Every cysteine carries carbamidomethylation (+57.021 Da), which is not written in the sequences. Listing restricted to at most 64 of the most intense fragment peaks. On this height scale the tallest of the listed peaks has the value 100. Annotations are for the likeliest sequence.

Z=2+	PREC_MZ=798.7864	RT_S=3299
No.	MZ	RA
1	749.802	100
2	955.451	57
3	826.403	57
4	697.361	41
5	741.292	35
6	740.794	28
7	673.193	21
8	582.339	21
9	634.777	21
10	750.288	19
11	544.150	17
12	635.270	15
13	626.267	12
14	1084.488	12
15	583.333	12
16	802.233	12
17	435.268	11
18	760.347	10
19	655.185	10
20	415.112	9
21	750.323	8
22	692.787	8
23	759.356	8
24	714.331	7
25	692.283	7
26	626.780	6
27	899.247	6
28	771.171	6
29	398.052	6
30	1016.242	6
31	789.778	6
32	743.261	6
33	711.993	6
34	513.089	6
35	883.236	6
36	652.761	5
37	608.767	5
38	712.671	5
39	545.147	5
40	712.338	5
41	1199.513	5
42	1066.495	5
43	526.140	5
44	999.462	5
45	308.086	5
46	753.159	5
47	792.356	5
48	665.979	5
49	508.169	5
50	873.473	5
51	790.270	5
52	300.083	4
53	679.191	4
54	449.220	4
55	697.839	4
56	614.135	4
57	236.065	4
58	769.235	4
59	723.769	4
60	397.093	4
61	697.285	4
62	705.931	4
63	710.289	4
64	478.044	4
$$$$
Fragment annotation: 300.083 [b3-H3PO4]; 398.052 [b3]; 415.112 [b4-H3PO4]; 435.268 [y3]; 513.089 [b4]; 544.150 [b5-H3PO4]; 582.339 [y4]; 634.777 [y10-H3PO4++]; 673.193 [b6-H3PO4]; 692.283 [y11-H3PO4++]; 692.787 [y11-H3PO4++ isotope]; 697.361 [y5]; 741.292 [y11++]; 749.802 [precursor-H3PO4++]; 753.159 [b6-H2O]; 771.171 [b6]; 789.778 [precursor-H2O++]; 790.270 [precursor-NH3++]; 802.233 [b7-H3PO4]; 826.403 [y6]; 955.451 [y7]; 1066.495 [y8-H2O]; 1084.488 [y8]; 1199.513 [y9]
Top hit: DDS[Phospho]DEEEDFFLR
Chance of being right: 0.99
Molecular formula: C64H90N15O31P
Mass error: -5.2 ppm
Matched intensity: 63%
Backbone bonds with an ion: 8 of 11
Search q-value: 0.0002
Protein match: Vesicle-associated membrane protein 4 (VAMP4, O75379)
Location: 28-39
Taxon: Homo sapiens
Residues whose order the peaks leave open: D2-S3, F10-R12

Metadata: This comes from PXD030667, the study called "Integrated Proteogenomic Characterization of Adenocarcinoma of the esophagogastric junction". Species sampled: Homo sapiens. Digestion of the proteins employed trypsin. Measurements were performed with autoflex as the instrument.